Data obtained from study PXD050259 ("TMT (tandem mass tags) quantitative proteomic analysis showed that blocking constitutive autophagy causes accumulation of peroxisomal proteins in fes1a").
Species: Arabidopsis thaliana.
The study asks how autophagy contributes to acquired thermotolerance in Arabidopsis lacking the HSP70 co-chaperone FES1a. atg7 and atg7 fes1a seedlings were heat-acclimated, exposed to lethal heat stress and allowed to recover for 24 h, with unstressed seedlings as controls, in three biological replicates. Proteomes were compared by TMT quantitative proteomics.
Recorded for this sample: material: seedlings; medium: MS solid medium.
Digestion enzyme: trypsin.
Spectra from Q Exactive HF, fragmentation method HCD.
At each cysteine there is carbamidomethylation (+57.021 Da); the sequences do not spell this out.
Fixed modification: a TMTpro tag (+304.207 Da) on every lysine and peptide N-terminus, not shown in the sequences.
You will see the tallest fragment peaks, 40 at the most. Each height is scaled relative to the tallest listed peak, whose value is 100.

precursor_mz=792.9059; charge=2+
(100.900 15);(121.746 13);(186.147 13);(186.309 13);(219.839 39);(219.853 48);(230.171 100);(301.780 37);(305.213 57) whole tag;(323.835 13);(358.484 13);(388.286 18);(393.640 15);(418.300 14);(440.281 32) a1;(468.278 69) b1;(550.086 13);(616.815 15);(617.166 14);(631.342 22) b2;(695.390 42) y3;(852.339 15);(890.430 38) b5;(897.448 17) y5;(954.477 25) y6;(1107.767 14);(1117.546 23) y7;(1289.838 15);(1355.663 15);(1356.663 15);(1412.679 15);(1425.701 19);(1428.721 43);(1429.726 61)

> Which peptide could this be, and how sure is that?
* YYGSDKED (prob. 95%)